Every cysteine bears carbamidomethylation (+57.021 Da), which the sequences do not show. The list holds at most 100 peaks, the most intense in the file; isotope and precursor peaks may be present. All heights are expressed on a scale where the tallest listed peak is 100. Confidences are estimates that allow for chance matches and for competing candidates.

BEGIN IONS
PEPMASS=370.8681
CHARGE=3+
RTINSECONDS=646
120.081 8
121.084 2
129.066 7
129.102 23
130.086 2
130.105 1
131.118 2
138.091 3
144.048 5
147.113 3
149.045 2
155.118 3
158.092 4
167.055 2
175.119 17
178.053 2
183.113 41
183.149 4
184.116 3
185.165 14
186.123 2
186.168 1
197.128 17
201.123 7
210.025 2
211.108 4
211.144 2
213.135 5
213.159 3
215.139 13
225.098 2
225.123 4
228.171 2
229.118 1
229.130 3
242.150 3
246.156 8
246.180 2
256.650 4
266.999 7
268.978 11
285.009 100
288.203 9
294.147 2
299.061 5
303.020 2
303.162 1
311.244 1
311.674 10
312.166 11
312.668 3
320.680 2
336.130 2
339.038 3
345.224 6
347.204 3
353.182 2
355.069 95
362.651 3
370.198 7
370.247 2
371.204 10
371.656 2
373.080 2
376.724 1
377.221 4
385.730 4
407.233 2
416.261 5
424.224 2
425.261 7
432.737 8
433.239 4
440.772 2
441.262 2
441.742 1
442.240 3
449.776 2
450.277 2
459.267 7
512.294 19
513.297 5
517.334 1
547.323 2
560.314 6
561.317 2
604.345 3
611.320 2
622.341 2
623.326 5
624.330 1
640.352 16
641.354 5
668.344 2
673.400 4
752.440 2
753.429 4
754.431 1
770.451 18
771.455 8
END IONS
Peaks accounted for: 512.294 [y_4], 175.119 [y_1], 640.352 [y_5], 312.166 [y_5-NH3++], 311.674 [y_5-H2O++], 288.203 [y_2], 432.737 [y_7-H2O++], 425.261 [y_3], 201.123 [a_2], 623.326 [y_5-NH3], 641.354 [y_5 M+1], 513.297 [y_4 M+1], 213.135 [y_3++], 211.108 [b_2-H2O], 256.650 [y_4++], 377.221 [y_6++], 158.092 [y_1-NH3], 433.239 [y_7-H2O++ M+1], 753.429 [y_6], 312.668 [y_5-NH3++ M+1], 622.341 [y_5-H2O], 320.680 [y_5++], 441.742 [y_7++], 624.330 [y_5-NH3 M+1], 229.118 [b_2], 754.431 [y_6 M+1]
Putative peptide: EVEIQSHLR, probability 99%
Mods: none
Calculated monoisotopic mass: 1109.5829 Da
Share of listed intensity explained: 23%
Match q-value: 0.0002
Protein match: Aurora kinase A (AURKA, O14965)
Species: Homo sapiens

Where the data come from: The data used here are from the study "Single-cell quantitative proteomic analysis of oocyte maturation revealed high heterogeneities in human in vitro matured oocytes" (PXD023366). Taxonomy: Homo sapiens. Sample conditions: material: oocyte (single cell); time: metaphase II; treatment: in vitro maturation. Proteins were proteolysed with trypsin. Peptides were fragmented with HCD and the spectra were recorded on Q Exactive HF.